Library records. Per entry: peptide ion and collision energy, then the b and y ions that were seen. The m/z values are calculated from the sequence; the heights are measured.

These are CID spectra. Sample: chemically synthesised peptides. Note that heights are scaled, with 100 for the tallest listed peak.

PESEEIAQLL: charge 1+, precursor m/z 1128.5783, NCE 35
443.177 7 <b4>
572.220 17 <b5>
685.304 29 <b6>
686.408 9 <y6>
756.341 20 <b7>
884.400 55 <b8>
997.484 100 <b9>

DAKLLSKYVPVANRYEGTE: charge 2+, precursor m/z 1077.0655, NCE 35
428.250 8 <b4>
541.334 10 <b5>
628.366 6 <b6>
754.337 3 <y6>
756.461 11 <b7>
778.451 2 <b14++>
859.983 2 <b15++>
863.444 1 <y15++>
868.380 6 <y7>
919.525 15 <b8>
924.504 26 <b16++>
939.417 9 <y8>
953.015 5 <b17++>
984.033 6 <y17++>
1003.539 12 <b18++>
1018.593 40 <b9>
1019.552 70 <y18++>
1038.485 2 <y9>
1135.538 100 <y10>
1214.714 4 <b11>
1234.606 28 <y11>
1285.751 2 <b12>
1397.670 46 <y12>
1399.794 9 <b13>
1525.765 11 <y13>
1555.896 1 <b14>
1612.797 18 <y14>
1725.881 7 <y15>
1838.965 2 <y16>

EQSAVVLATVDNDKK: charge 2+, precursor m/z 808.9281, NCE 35
258.108 5 <b2>
275.208 12 <y2>
416.178 2 <b4>
504.278 32 <y4>
515.246 12 <b5>
601.343 5 <y11++>
614.314 12 <b6>
619.305 24 <y5>
636.862 5 <y12++>
680.378 24 <y13++>
718.373 22 <y6>
727.398 10 <b7>
735.875 7 <b14++>
744.407 12 <y14++>
798.436 7 <b8>
819.421 46 <y7>
890.458 83 <y8>
899.483 5 <b9>
998.552 2 <b10>
1003.542 100 <y9>
1102.610 98 <y10>
1113.579 7 <b11>
1201.679 27 <y11>
1272.716 10 <y12>
1342.649 10 <b13>
1359.748 17 <y13>
1470.743 5 <b14>

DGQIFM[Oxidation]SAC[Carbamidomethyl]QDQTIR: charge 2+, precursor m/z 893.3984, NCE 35
288.203 8 <y2>
301.114 20 <b3>
389.251 29 <y3>
414.198 16 <b4>
496.235 3 <y8++>
517.309 25 <y4>
561.267 17 <b5>
613.269 6 <y10++>
632.336 48 <y5>
686.803 11 <y11++>
708.302 32 <b6>
743.345 26 <y12++>
760.395 39 <y6>
795.334 12 <b7>
807.374 3 <y13++>
835.885 12 <y14++>
866.371 36 <b8>
920.425 95 <y7>
991.463 34 <y8>
1026.402 16 <b9>
1078.495 100 <y9>
1154.460 22 <b10>
1225.530 67 <y10>
1269.487 23 <b11>
1372.598 72 <y11>
1397.546 21 <b12>
1485.682 14 <y12>
1498.594 7 <b13>
1611.678 32 <b14>

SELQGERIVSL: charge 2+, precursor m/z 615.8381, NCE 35
217.082 6 <b2>
219.134 34 <y2>
318.202 7 <y3>
330.166 5 <b3>
400.698 2 <b7++>
431.286 5 <y4>
451.259 3 <y8++>
457.241 17 <b8++>
458.225 8 <b4>
506.775 38 <b9++>
507.801 20 <y9++>
515.246 8 <b5>
550.291 65 <b10++>
572.322 4 <y10++>
587.388 64 <y5>
644.289 3 <b6>
716.430 4 <y6>
773.452 21 <y7>
800.390 10 <b7>
901.510 10 <y8>
913.474 25 <b8>
1012.542 100 <b9>
1014.594 6 <y9>
1099.574 3 <b10>